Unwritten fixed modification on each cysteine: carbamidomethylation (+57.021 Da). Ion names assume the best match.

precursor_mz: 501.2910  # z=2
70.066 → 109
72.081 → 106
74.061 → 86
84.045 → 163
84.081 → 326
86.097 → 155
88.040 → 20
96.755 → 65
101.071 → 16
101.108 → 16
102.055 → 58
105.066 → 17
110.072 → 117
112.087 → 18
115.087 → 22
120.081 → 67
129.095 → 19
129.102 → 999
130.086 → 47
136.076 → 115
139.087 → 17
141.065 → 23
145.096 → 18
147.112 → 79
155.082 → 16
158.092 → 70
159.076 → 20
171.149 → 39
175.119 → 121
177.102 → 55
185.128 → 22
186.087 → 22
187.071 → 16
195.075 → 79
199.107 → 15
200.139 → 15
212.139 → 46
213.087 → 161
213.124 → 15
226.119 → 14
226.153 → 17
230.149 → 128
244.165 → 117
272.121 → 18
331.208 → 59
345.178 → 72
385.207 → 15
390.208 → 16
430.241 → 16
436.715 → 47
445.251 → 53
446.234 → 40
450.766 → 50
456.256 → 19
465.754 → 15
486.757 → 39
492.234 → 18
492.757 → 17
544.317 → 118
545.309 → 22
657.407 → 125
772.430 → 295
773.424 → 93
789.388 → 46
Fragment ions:
Imm-V 72.081
a1 74.061
Imm-K-NH3 84.081
Imm-L/I 86.097
Imm-D 88.040
Imm-K 101.108
Imm-R-NH3 112.087
y1-NH3 158.092
y1 175.119
b2-H2O 212.139
b2-NH3 213.124
b2 230.149
y3 331.208
b3 345.178
y4 445.251
y8 2+ 450.766
y5 544.317
y6 657.407
y7 772.430
Match: TKDIVNGVR
Conf.: 0.99
Mods: none | Formula: C42H76N14O14 | Precursor error: +0.9 ppm | Intensity explained: 39% | Backbone bonds with an ion: 7 of 8 | Protein match: F-actin-capping protein subunit beta (TRIADDRAFT_64014, B3RZI5) | Position in protein: 253-261 | Neutral mass: 1000.567 Da

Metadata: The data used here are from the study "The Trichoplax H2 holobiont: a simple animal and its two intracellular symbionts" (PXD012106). organism=Trichoplax sp. H2. Experimental condition: material: whole animals. Protease: trypsin. These are HCD spectra acquired on Q Exactive.